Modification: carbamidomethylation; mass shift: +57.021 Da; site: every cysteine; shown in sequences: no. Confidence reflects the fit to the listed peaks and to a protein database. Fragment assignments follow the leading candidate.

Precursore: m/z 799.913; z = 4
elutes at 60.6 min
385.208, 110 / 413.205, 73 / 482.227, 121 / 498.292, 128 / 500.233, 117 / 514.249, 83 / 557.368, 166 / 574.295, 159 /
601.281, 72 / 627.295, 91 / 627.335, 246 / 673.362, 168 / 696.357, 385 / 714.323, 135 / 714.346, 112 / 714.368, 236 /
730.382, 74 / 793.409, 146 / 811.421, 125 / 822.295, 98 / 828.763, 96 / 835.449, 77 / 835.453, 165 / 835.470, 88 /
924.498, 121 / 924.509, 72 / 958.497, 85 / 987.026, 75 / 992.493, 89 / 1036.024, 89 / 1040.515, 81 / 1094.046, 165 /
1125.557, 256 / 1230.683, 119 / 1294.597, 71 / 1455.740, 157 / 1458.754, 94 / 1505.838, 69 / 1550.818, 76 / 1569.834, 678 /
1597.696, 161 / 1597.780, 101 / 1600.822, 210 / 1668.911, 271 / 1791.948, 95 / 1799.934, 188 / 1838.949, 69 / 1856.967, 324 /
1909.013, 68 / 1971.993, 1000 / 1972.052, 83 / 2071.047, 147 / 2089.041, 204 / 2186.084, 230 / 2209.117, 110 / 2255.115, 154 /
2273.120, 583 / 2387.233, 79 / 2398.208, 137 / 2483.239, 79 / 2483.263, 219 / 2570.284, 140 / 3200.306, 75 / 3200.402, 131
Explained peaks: y5 (557.368); y15 (1569.834); y16 (1668.911); y17 (1799.934); y18 (1856.967); y19 (1971.993); y20 (2071.047); y20++ (1036.024); y21 (2186.084); y22 (2273.120); y24 (2483.263); y25 (2570.284); b4 (385.208); b5 (498.292); b6 (627.335); b7 (714.368); b8 (811.421); b9 (924.509); y15-CH4SO (1505.838); y18-H2O (1838.949); y22-CH4SO (2209.117); y22-H2O (2255.115); b7-H2O (696.357); b8-H2O (793.409); b21-H2O (2089.041); int(PISD) (413.205); int(PISDVD) (627.295)
Top candidate: LAEALESPISDVDGMVIAAHSDTGM(+15.99)LPLLSK 0.85
PTMs: oxidation on M25
Elemental formula: C138H230N34O48S2
Matched intensity: 60%
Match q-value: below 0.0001
Residues the ladder does not order: L1-A4, I17-L26, P27-K31

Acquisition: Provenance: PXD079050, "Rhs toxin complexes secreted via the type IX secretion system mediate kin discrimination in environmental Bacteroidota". Origin (species): Chryseobacterium nematophagum. The peptides result from digestion with trypsin. Spectrometer: timsTOF HT.